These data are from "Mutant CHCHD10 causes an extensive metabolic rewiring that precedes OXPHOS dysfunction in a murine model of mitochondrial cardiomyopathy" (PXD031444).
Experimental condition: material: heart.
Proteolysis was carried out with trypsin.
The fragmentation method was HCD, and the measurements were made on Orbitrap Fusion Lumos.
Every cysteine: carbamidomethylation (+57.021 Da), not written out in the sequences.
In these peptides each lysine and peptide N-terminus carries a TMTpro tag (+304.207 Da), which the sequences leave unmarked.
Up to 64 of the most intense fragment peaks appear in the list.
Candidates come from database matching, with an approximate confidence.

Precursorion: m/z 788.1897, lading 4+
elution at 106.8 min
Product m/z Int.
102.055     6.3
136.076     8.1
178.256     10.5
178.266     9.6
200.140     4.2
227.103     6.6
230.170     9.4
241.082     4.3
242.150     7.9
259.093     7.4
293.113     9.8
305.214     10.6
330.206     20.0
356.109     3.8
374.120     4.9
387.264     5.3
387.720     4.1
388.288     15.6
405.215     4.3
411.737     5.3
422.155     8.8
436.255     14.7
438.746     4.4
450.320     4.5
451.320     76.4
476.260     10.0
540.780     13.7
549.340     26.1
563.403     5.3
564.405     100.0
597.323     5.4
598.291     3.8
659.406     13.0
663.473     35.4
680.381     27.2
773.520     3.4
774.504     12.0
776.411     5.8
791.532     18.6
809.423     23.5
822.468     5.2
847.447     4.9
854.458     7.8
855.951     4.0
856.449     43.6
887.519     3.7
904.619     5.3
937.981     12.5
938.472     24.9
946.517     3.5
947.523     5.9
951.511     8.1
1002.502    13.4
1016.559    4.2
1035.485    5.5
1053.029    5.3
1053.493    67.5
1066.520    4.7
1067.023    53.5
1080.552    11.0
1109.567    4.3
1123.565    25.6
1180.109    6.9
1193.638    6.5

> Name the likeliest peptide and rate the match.
MLMEEDPEKYEELLQVIK 99%

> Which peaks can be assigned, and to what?
mz,ion
564.405,y(2)
451.320,y(1)
1053.493,b(6)
1067.023,b(12)++
856.449,b(9)++
663.473,y(3)
680.381,b(3)
549.340,b(2)
1123.565,b(13)++
938.472,b(5)
809.423,b(4)
791.532,y(4)
436.255,b(1)
1002.502,b(11)++
659.406,int. PEK
937.981,b(10)++
774.504,y(4)-NH3
1080.552,int. PEKYEE
305.214,cleaved tag
293.113,int. YE
422.155,int. YEE
136.076,Imm-Y
951.511,int. PEKYE
242.150,int. LQ
854.458,int. EKYE
259.093,int. EE
1180.109,b(14)++
227.103,int. PE
102.055,Imm-E
1035.485,b(6)-H2O
904.619,y(5)
822.468,int. PEKY
374.120,int. EED
847.447,b(9)-H2O++
241.082,int. EE-H2O
356.109,int. EED-H2O
773.520,y(4)-H2O

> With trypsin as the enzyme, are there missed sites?
Count: 1. Location: after K9.

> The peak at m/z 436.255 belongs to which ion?
The identity of the m/z 436.255 peak is b(1): the first residue (M), charge 1+.

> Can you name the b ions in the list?
b1, b2, b3, b4, b5, b6, b9, b10, b11, b12, b13 and b14.

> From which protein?
NADPH-dependent 3-demethoxyubiquinone 3-hydroxylase, mitochondrial (Coq7, P97478), residues 155 to 172.